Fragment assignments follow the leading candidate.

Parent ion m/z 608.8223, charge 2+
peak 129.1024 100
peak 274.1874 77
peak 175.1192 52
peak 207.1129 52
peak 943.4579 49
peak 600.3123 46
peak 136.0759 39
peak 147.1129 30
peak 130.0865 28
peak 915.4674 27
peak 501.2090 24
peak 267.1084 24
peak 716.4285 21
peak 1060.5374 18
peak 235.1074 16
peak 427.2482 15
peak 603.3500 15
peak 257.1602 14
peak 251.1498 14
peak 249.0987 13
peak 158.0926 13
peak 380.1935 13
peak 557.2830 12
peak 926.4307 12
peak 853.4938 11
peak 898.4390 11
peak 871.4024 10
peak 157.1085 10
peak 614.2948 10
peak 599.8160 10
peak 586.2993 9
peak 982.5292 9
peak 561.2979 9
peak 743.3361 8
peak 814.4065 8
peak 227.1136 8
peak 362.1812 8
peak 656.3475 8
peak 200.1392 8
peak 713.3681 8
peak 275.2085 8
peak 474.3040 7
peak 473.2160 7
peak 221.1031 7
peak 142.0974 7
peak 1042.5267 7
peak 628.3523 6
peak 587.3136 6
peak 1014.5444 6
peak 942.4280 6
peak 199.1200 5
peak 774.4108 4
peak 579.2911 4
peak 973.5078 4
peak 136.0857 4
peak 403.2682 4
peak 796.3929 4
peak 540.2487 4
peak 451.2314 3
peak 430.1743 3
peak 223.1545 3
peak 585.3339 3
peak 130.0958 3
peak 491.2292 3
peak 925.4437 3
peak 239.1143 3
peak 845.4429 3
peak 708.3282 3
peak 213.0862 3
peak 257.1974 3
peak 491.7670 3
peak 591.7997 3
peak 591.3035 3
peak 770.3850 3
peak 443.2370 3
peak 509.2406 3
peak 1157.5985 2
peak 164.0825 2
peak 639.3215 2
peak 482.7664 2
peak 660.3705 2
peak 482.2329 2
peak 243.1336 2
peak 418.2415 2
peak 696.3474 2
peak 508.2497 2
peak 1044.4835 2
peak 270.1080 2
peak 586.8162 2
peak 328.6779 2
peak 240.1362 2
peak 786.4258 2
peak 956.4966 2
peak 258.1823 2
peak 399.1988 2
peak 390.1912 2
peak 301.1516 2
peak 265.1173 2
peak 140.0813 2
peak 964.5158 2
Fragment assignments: y1 = 175.1192, y2 = 274.1874, y5 = 561.2979, y6 = 660.3705, y7 = 774.4108, y8 = 845.4429, y9 = 973.5078, y10 = 1060.5374, b4 = 443.2370, b5 = 557.2830, b6 = 656.3475, b6 2+ = 328.6779, b7 = 713.3681, b9 = 943.4579, b10 = 1042.5267, y1-H2O = 157.1085, y1-NH3 = 158.0926, y2-NH3 = 257.1602, b2-NH3 = 227.1136, b5-NH3 = 540.2487, b6-NH3 = 639.3215, b7-NH3 = 696.3474, b8-NH3 2+ = 399.1988, b9-H2O = 925.4437, b9-NH3 = 926.4307, a6 = 628.3523, a9 = 915.4674, parent-H2O 2+ = 599.8160, parent-NH3 2+ = 600.3123
Ranking:
1) RSQANVGTEVR (0.99)
Elemental formula: C48H85N19O18
Monoisotopic mass: 1215.6320 Da
Explained intensity: 39%
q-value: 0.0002
Source protein: HTH cro/C1-type domain-containing protein (TDE_2608, Q73JG7)
Residues: 131-141

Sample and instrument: Biological source: Treponema denticola ATCC 35405. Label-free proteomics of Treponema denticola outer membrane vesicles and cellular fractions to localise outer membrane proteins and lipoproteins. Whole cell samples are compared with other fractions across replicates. Recorded for this sample: strain: ATCC 35405. Digestion of the proteins employed trypsin. Source instrument: Q Exactive.